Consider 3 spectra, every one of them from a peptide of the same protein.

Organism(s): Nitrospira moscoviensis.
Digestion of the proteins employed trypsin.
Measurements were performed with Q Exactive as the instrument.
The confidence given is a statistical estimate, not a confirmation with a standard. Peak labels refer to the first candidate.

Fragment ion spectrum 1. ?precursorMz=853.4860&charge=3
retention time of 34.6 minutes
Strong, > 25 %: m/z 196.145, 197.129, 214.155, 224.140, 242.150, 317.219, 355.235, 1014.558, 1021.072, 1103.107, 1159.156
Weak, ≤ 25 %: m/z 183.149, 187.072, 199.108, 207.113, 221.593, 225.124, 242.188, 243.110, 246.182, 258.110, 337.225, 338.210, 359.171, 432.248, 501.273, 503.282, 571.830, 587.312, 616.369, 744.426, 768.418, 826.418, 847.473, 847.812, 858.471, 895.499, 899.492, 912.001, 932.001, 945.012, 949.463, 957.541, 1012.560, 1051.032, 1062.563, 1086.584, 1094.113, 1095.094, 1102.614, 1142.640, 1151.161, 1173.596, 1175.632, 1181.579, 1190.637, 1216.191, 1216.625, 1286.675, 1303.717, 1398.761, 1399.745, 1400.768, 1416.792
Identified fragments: 214.16 a(2), 242.15 b(2), 355.24 b(3), 1014.56 y(10), 224.14 b(2)-H2O, 1103.11 y(21) 2+ M+1, 317.22 y(3), 1021.07 y(20) 2+, 1159.16 y(22) 2+, 1102.61 y(21) 2+, 858.47 y(8), 503.28 y(5), 847.81 parent-NH3 3+, 338.21 b(3)-NH3, 432.25 y(4), 337.23 b(3)-H2O, 1190.64 b(11), 246.18 y(2), 1303.72 b(12), 1142.64 y(11), 616.37 y(6), 1399.75 b(13)-NH3, 243.11 internal NQ, 1286.68 b(12)-NH3, 1416.79 b(13), 847.47 parent-H2O 3+, 225.12 b(2)-NH3, 899.49 b(17)-NH3 2+, 501.27 b(4)-NH3, 1173.60 b(11)-NH3, 571.83 y(11) 2+, 187.07 internal AD, 1012.56 y(20)-NH3 2+, 258.11 internal ADA, 744.43 y(7), 957.54 y(9), 1398.76 b(13)-H2O, 242.19 internal LK, 587.31 b(5)-H2O
Potential peptides:
* QLLYSEAARASILKGVNQLADAVK | 0.99

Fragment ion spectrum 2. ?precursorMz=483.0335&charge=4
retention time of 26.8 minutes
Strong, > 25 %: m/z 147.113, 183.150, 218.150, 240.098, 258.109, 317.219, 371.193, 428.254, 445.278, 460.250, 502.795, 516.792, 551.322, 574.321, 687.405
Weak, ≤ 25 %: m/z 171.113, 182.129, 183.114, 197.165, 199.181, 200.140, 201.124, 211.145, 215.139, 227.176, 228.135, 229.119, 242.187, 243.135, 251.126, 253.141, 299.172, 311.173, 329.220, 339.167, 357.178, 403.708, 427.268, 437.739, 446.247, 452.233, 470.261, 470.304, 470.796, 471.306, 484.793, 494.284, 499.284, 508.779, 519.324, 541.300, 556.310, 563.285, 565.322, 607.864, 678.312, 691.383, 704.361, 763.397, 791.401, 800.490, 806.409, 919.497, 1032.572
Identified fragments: 687.41 y(6), 574.32 y(5), 183.15 internal LP-CO, 218.15 y(2), 371.19 internal LEQ, 516.79 b(9) 2+, 317.22 y(3), 460.25 b(8) 2+, 147.11 y(1), 428.25 y(4)-NH3, 258.11 internal EQ, 240.10 internal EQ-H2O, 445.28 y(4), 339.17 internal EQV-H2O, 200.14 y(2)-H2O, 556.31 y(5)-H2O, 243.14 internal LE, 201.12 y(2)-NH3, 211.15 internal LP, 242.19 b(2), 199.18 internal LL-CO, 806.41 b(7), 215.14 internal LE-CO, 357.18 internal EQV, 427.27 y(4)-H2O, 565.32 b(10) 2+, 919.50 b(8), 403.71 b(7) 2+, 329.22 b(3), 171.11 internal VA, 228.14 internal QV, 563.29 b(5), 691.38 b(6), 800.49 y(7), 1032.57 b(9), 229.12 internal DL, 299.17 internal QVA, 470.26 internal LEQV, 227.18 internal LL
Potential peptides:
* KISSM[Oxidation]KDLLPILEQVAK | 0.99

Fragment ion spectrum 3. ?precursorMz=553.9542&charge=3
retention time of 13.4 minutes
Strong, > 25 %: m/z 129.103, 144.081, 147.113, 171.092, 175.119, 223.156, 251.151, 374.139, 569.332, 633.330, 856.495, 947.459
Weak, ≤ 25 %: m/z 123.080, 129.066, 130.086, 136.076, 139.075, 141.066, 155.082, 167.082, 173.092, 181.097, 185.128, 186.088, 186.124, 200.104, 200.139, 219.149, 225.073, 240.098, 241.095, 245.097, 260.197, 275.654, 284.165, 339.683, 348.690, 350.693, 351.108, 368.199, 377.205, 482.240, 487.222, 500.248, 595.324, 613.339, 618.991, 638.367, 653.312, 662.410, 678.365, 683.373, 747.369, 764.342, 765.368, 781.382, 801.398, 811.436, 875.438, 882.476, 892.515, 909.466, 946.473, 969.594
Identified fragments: 129.10 y(1)-H2O, 633.33 y(5), 569.33 y(5)-CH4SO, 147.11 y(1), 374.14 internal PM[Oxidation]E, 130.09 y(1)-NH3, 482.24 b(5)-H2O, 260.20 y(2), 882.48 y(9)-CH4SO, 240.10 b(3)-H2O, 613.34 b(6), 683.37 y(6)-CH4SO, 368.20 b(4)-H2O, 500.25 b(5), 811.44 y(8)-CH4SO, 595.32 b(6)-H2O, 747.37 y(6), 348.69 b(7)-H2O 2+, 946.47 y(9), 875.44 y(8), 200.10 internal AGA, 487.22 internal PM[Oxidation]EI
Potential peptides:
* EGAKNITAGANPM[Oxidation]EIK | 0.99

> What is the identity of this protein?
Chaperonin GroEL (groEL, A0A0K2G9S5).

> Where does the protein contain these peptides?
QLLYSEAARASILKGVNQLADAVK (4-27), EGAKNITAGANPMEIK (101-116), KISSMKDLLPILEQVAK (225-241).

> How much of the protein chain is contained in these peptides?
They cover 57 of 545 residues (10%).